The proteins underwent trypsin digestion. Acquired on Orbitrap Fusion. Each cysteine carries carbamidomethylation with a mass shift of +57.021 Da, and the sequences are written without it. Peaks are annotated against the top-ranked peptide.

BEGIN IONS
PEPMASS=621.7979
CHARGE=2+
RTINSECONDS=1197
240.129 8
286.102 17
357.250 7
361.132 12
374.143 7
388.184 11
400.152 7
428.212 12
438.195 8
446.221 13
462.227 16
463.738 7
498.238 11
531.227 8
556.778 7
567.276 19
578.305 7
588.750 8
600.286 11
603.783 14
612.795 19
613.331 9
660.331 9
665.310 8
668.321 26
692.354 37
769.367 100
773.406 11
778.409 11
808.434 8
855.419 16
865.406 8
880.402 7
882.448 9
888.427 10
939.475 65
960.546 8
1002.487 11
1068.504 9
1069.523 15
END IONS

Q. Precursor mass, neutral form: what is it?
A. With 1.00728 as the proton mass, (m/z − 1.00728) × 2 = 1241.581 Da.

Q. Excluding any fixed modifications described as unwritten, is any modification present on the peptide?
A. No, none to report.

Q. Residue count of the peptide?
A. Number of residues: 12.

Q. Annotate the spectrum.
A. 567.276 is y5; 668.321 is y6; 769.367 is y7; 882.448 is y8; 939.475 is y9; 1068.504 is y10; 361.132 is b4; 462.227 is y4-H2O; 286.102 is b3-H2O; 612.795 is p-H2O++

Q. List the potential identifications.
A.
* SSEGLTTSGFEK 99%

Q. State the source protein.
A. 1-acyl-sn-glycerol-3-phosphate acyltransferase (SAMN02927916_0666, A0ABY0L8P9, Flavobacterium anhuiense), residues 73 to 84; it is shared, with other genes numbering 2.

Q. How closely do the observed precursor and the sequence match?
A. Taking 621.7961 as the calculated m/z, the error equals +3.0 ppm.